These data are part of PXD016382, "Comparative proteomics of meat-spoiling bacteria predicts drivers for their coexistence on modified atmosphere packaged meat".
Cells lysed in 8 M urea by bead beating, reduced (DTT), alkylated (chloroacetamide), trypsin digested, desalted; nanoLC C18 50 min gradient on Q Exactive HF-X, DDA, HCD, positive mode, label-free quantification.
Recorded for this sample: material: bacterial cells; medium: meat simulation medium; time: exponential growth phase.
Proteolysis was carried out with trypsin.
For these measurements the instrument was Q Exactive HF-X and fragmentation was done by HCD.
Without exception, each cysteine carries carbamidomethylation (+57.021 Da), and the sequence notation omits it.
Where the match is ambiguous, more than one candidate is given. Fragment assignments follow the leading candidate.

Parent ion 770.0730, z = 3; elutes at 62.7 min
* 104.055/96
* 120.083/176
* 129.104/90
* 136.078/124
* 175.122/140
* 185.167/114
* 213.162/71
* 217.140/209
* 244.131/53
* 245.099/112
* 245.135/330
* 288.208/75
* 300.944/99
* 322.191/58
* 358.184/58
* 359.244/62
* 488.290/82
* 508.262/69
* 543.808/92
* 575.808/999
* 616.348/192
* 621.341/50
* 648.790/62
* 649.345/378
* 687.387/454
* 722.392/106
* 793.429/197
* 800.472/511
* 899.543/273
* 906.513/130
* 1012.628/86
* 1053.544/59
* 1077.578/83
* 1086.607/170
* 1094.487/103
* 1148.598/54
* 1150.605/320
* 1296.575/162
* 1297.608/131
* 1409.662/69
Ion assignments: 175.122 y1, 288.208 y2, 359.244 y3, 488.290 y4, 616.348 y5, 687.387 y6, 800.472 y7, 899.543 y8, 1012.628 y9, 244.131 b2, 1094.487 b10, 1296.575 b12, 648.790 b12++, 1409.662 b13, 185.167 int LV-CO, 213.162 int LV, 104.055 imm M, 120.083 imm F, 136.078 imm Y
Assignment: DKPEAFAYDGMALVLAQEAIR (99%)
Mods: none; Bonds covered: 11 of 20; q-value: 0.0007; Source protein: DUF924 family protein (RAK27_09745, A0AAW9K5K9); Order taken from the database: D1-K2, P3-G10, M11-A12